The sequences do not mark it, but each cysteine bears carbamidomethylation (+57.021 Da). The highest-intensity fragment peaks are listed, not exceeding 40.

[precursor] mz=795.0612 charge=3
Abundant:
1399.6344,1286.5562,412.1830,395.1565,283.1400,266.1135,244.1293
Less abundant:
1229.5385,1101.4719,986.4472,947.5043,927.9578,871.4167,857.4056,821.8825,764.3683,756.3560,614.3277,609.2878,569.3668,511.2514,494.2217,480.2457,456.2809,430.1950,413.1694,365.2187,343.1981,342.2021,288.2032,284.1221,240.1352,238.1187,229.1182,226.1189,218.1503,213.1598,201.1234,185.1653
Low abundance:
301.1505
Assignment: EK(+43.01)EVIVDKIGGADETFEDFAK (prob. 90%)
Chemical formula: C105H163N25O38
Calculated monoisotopic mass: 2382.1591 Da
Mass error: +1.1 ppm
Share of listed intensity explained: 78%
Neutral mass: 2382.162 Da
Order taken from the database: E1-K2, G11-A12, A20-K21
Matched peaks: 218.1503 -> y2, 365.2187 -> y3, 480.2457 -> y4, 609.2878 -> y5, 756.3560 -> y6, 857.4056 -> y7, 986.4472 -> y8, 1101.4719 -> y9, 1229.5385 -> y11, 1286.5562 -> y12, 1399.6344 -> y13, 764.3683 -> y14++, 821.8825 -> y15++, 871.4167 -> y16++, 927.9578 -> y17++, 301.1505 -> b2, 430.1950 -> b3, 201.1234 -> y2-NH3, 283.1400 -> b2-H2O, 284.1221 -> b2-NH3, 412.1830 -> b3-H2O, 413.1694 -> b3-NH3, 511.2514 -> b4-H2O, 185.1653 -> internal-VI-CO, 213.1598 -> internal-VI, 229.1182 -> internal-EV, 244.1293 -> internal-DK, 342.2021 -> internal-EVI, 343.1981 -> internal-VDK, 456.2809 -> internal-IVDK

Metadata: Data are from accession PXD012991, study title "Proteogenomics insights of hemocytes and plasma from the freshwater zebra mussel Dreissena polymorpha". Sample source (organism): Dreissena polymorpha. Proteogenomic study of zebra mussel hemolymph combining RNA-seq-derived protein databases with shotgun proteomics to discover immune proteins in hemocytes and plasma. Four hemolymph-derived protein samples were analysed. Enzyme used for proteolysis: trypsin. Mass spectrometer: Q Exactive.